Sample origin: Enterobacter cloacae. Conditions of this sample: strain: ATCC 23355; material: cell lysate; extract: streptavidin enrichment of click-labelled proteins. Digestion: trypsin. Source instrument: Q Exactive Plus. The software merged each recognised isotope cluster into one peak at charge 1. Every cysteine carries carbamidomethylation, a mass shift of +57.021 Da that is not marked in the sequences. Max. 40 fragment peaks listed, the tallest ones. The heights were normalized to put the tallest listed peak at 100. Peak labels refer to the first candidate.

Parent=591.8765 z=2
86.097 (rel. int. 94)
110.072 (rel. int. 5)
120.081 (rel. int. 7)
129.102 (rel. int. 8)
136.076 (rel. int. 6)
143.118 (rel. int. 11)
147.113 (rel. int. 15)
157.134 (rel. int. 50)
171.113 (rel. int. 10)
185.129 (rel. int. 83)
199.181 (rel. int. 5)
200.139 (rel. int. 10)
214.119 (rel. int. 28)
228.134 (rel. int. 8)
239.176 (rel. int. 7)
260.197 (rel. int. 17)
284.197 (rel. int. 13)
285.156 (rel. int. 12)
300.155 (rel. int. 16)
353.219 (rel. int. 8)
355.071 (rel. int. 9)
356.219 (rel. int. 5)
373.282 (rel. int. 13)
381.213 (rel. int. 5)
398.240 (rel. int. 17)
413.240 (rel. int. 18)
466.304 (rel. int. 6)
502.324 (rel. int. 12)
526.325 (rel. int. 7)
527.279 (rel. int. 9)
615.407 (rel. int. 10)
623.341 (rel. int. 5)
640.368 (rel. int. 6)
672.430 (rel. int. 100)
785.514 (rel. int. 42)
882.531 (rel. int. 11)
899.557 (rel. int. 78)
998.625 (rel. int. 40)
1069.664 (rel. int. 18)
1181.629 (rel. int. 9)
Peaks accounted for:
y6+ 672.430
Imm-L/I 86.097
b2+ 185.129
y8+ 899.557
a2+ 157.134
y7+ 785.514
y9+ 998.625
internal VN 214.119
y10+ 1069.664
internal IGLE 413.240
y2+ 260.197
b4+ 398.240
internal GLE 300.155
y1+ 147.113
y3+ 373.282
b3+ 284.197
internal AVN 285.156
y4+ 502.324
y8-NH3+ 882.531
internal AV-CO 143.118
y5+ 615.407
internal AV 171.113
internal NI-CO 200.139
y1-H2O+ 129.102
internal NI 228.134
y10-H2O++ 526.325
b4-NH3+ 381.213
internal LEI 356.219
Match: LAVNIGLEILK [0.99]
PTMs: none
Molecular formula: C55H99N13O15
Calculated monoisotopic mass: 1181.7384 Da
Precursor error: +0.1 ppm
Intensity explained: 90%
Bond coverage: 10 of 10
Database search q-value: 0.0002
Observed mass: 1181.738 Da
Order not shown by the fragments: none